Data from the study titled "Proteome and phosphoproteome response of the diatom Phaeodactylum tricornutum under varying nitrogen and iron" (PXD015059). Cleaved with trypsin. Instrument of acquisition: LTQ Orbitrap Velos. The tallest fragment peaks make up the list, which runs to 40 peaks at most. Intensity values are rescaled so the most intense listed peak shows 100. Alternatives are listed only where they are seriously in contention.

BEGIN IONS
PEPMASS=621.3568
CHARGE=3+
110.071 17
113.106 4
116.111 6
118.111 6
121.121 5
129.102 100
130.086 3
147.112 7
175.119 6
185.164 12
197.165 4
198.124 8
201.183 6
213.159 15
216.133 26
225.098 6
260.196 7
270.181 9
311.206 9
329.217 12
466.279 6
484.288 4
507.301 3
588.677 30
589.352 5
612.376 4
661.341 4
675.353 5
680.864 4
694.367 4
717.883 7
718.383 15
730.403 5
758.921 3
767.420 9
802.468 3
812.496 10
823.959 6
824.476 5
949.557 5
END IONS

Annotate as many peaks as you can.
147.112 = y1 +K; 260.196 = y2 +I; 484.288 = y4 +SH; 612.376 = y5 +K; 812.496 = y7 +SI; 949.557 = y8 +H; 661.341 = y11 2+ +EEN; 717.883 = y12 2+ +L; 767.420 = y13 2+ +V; 823.959 = y14 2+ +L; 216.133 = b2 +SK; 329.217 = b3 +L; 129.102 = y1-H2O; 130.086 = y1-NH3; 466.279 = y4-H2O; 198.124 = b2-H2O; 311.206 = b3-H2O; 110.071 = imm(H)

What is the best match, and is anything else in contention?
1. SKLVLEENHSIKSHIK, probability 99%

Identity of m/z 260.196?
It is y2 at m/z 260.196: the last 2 residues (IK), charge 1+.

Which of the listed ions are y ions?
y1, y2, y4, y5, y7, y8, y11, y12, y13 and y14.

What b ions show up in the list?
b2 and b3.

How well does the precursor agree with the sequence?
Against the calculated m/z of 621.3547, the error is +3.4 ppm.